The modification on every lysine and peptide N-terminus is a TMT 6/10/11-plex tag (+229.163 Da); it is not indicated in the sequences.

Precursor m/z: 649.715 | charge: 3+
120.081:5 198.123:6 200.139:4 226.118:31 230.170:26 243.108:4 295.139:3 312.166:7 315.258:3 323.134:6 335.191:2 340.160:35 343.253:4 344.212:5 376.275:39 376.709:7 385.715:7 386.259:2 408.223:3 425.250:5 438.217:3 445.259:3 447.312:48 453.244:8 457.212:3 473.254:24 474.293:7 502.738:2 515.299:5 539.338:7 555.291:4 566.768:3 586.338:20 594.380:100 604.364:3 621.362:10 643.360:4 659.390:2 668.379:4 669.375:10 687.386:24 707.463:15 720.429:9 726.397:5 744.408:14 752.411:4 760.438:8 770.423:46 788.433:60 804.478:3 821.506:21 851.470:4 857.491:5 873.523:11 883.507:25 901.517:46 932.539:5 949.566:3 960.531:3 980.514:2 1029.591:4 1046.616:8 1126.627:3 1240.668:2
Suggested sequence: NELTTLPQNIFAK
Posterior probability: 99%
Other possibilities: nothing close
Chemical formula: C83[13C]8H149N19[15N]2O25 | Matched intensity: 81% | Bonds covered: 12 of 12 | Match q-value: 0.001 | Measured neutral mass: 1946.123 Da | Residues the ladder does not order: none
Fragment matches:
immonium F	120.081
int. PQ-CO	198.123
int. PQ	226.118
whole tag	230.170
int. QN	243.108
int. PQN	340.160
b1	344.212
y1	376.275
a2	445.259
y2	447.312
int. LPQN	453.244
b2	473.254
y7-NH3²⁺	515.299
b3	586.338
y3	594.380
a4	659.390
b4-H2O	669.375
b4	687.386
y4	707.463
a5	760.438
b5-H2O	770.423
b5	788.433
y5-NH3	804.478
y5	821.506
a6	873.523
b6-H2O	883.507
b6	901.517
y6-NH3	932.539
y6	949.566
y7-NH3	1029.591
y7	1046.616
b8	1126.627
b9	1240.668

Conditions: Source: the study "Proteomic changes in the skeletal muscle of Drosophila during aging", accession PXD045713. Species of origin: Drosophila melanogaster. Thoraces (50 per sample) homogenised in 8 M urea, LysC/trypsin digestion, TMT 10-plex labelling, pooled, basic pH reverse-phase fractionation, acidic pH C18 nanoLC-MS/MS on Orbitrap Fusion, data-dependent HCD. The proteins had been digested by trypsin. Run on Orbitrap Fusion, fragmented with HCD.